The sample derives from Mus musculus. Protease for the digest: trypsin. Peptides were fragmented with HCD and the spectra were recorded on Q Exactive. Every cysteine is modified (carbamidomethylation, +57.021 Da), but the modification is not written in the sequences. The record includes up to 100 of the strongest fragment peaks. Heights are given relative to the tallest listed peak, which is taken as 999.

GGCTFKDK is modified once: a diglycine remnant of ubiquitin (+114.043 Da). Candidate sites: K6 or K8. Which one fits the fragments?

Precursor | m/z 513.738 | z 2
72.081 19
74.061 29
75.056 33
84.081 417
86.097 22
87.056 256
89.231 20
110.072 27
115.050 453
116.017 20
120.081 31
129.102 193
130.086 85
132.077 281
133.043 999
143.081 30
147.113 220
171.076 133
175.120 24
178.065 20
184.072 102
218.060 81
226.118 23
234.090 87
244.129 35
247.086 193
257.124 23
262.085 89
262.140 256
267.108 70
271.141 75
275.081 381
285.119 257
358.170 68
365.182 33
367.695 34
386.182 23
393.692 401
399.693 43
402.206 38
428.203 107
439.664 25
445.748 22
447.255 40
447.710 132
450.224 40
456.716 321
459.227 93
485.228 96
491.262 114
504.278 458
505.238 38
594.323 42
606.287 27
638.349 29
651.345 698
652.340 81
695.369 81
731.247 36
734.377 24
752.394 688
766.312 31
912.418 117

The modification is located at K6, i.e. GGCTFK(+114.04)DK. y1 at 147.113 and y2 at 262.140 will fit K6 but will not fit K8.

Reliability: 0.99
What each peak is:
imm(T): 74.06
imm(K-NH3): 84.08
a2: 87.06
b2: 115.05
imm(F): 120.08
y1-H2O: 129.10
y1-NH3: 130.09
imm(C(cam)): 133.04
y1: 147.11
internal-GC: 218.06
internal-CT-CO: 234.09
y2-H2O: 244.13
a3: 247.09
internal-CT: 262.09
y2: 262.14
b3: 275.08
internal-K(+114.04)D: 358.17
y5-H2O 2+: 367.70
y6-H2O 2+: 447.71
y6 2+: 456.72
y7 2+: 485.23
internal-TFK(+114.04): 491.26
y3: 504.28
internal-FK(+114.04)D: 505.24
internal-TFK(+114.04)D: 606.29
y4: 651.35
y5-H2O: 734.38
y5: 752.39
y6: 912.42